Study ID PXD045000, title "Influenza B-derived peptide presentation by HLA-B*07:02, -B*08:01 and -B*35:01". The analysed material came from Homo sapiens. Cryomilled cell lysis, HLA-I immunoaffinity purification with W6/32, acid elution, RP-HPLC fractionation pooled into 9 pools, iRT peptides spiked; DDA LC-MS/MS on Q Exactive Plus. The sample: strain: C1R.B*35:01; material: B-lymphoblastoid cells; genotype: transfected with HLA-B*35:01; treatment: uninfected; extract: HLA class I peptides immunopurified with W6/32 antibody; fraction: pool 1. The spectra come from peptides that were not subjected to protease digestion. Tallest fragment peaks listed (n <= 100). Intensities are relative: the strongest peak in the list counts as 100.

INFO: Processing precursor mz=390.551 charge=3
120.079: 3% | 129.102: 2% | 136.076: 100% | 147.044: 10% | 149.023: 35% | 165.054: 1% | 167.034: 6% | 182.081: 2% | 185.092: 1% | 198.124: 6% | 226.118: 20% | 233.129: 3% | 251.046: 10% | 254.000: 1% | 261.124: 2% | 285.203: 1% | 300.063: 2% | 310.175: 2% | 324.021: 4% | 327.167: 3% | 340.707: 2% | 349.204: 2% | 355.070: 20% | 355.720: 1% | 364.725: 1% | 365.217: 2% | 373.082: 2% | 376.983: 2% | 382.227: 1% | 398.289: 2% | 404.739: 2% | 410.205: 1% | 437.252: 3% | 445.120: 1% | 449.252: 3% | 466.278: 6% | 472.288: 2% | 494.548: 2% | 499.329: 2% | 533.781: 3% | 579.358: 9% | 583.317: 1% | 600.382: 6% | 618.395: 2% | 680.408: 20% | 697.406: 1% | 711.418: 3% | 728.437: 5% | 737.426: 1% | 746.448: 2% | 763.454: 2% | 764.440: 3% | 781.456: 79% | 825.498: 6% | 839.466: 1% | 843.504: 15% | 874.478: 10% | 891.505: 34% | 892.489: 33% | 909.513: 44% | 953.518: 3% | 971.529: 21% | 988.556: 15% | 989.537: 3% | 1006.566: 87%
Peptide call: YPQTTIRKY [very strong, 99%]
Modified residues: none
Molecular formula: C54H84N14O15
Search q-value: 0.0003
Protein match: Protein POF1B (POF1B, Q8WVV4)
Residues: 131-139
Organism: Homo sapiens
Measured neutral mass: 1168.631 Da
Order taken from the database: none
Ion assignments:
- 136.08: Y immonium
- 182.08: y1
- 198.12: int. PQ-CO
- 226.12: int. PQ
- 233.13: a2
- 261.12: b2
- 285.20: int. RK
- 310.18: y2
- 327.17: int. PQT
- 340.71: y5 2+
- 382.23: y6-H2O 2+
- 398.29: int. IRK
- 449.25: y3-NH3
- 466.28: y3
- 472.29: int. TTIR
- 579.36: y4
- 680.41: y5
- 763.45: y6-H2O
- 764.44: y6-NH3
- 781.46: y6
- 891.51: y7-H2O
- 892.49: y7-NH3
- 909.51: y7
- 971.53: b8-NH3
- 988.56: b8
- 989.54: y8-NH3
- 1006.57: y8